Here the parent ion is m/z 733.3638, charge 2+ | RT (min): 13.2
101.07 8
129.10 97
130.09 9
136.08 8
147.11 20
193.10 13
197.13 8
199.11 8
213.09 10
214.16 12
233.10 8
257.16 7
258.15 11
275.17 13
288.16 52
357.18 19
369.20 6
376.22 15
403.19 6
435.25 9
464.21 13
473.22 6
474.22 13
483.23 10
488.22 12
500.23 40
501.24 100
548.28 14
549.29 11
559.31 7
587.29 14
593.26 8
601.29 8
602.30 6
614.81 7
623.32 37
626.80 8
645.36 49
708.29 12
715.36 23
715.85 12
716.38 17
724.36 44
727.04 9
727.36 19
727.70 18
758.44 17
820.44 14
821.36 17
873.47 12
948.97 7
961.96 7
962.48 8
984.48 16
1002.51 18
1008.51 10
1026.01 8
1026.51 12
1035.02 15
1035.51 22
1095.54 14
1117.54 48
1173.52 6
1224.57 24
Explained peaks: [(147.11, "y1"), (275.17, "y2"), (376.22, "y3"), (645.36, "y6"), (758.44, "y7"), (873.47, "y8"), (1002.51, "y9"), (1117.54, "y10"), (623.32, "y11++"), (464.21, "b4"), (593.26, "b5"), (708.29, "b6"), (821.36, "b7"), (129.10, "y1-H2O"), (130.09, "y1-NH3"), (257.16, "y2-H2O"), (258.15, "y2-NH3"), (614.81, "y11-NH3++"), (501.24, "b9-H2O++"), (193.10, "a2"), (724.36, "precursor-H2O++"), (199.11, "int(PT)"), (101.07, "immonium Q"), (136.08, "immonium Y")]
Putative IDs: {"GYKDEDLPTATQK": "99%"}
Formula: C63H100N16O24
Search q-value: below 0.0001
Source protein: Coproporphyrinogen-III oxidase (Celly_2211, F0RFQ7)
Location: 254-266
Protein's organism: Cellulophaga lytica
Measured neutral mass: 1464.713 Da
Residues the ladder does not order: G1-Y2, P8-A10

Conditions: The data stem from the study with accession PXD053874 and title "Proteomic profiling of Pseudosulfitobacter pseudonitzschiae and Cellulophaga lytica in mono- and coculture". The study covers Cellulophaga lytica and Pseudosulfitobacter pseudonitzschiae. Sample details: material: cells from agar colonies; medium: RMAR agar (1.2% agar). Protease for the digest: trypsin. For these measurements the instrument was Orbitrap Exploris 480 and fragmentation was done by HCD.